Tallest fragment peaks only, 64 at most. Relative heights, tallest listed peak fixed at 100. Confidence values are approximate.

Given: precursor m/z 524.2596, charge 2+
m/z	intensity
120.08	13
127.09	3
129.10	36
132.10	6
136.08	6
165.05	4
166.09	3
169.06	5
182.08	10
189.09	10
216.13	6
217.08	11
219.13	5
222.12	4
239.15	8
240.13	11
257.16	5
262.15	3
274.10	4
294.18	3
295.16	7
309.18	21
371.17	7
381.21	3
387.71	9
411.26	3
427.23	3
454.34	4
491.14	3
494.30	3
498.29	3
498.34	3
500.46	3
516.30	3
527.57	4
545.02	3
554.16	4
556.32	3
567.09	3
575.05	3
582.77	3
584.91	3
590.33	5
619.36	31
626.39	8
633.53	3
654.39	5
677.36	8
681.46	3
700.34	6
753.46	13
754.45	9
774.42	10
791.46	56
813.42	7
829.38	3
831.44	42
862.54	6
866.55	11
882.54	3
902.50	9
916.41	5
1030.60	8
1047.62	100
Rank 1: SEGPSGKWSL
Estimated confidence: 0.99
PTMs: none; Molecular formula: C46H70N12O16; Theoretical neutral mass: 1046.5033 Da; Precursor error: +1.3 ppm; Share of listed intensity explained: 20%; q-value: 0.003; Organism: Homo sapiens
Peaks accounted for:
120.08	13	unassigned
127.09	3	unassigned
129.10	36	unassigned
132.10	6	y1
136.08	6	unassigned
165.05	4	unassigned
166.09	3	unassigned
169.06	5	unassigned
182.08	10	unassigned
189.09	10	a2
216.13	6	unassigned
217.08	11	b2
219.13	5	y2
222.12	4	unassigned
239.15	8	unassigned
240.13	11	unassigned
257.16	5	unassigned
262.15	3	unassigned
274.10	4	b3
294.18	3	unassigned
295.16	7	unassigned
309.18	21	unassigned
371.17	7	unassigned
381.21	3	unassigned
387.71	9	y7^2
411.26	3	unassigned
427.23	3	unassigned
454.34	4	unassigned
491.14	3	unassigned
494.30	3	unassigned
498.29	3	unassigned
498.34	3	unassigned
500.46	3	unassigned
516.30	3	unassigned
527.57	4	unassigned
545.02	3	unassigned
554.16	4	unassigned
556.32	3	unassigned
567.09	3	unassigned
575.05	3	unassigned
582.77	3	unassigned
584.91	3	unassigned
590.33	5	y5
619.36	31	unassigned
626.39	8	unassigned
633.53	3	unassigned
654.39	5	unassigned
677.36	8	y6
681.46	3	unassigned
700.34	6	unassigned
753.46	13	unassigned
754.45	9	unassigned
774.42	10	y7
791.46	56	unassigned
813.42	7	y8-H2O
829.38	3	b8
831.44	42	y8
862.54	6	unassigned
866.55	11	unassigned
882.54	3	unassigned
902.50	9	unassigned
916.41	5	b9
1030.60	8	unassigned
1047.62	100	unassigned

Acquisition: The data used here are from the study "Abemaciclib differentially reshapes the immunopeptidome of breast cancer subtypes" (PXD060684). The sample comes from Homo sapiens. The spectra come from peptides that were not subjected to protease digestion. The instrument was LTQ FT.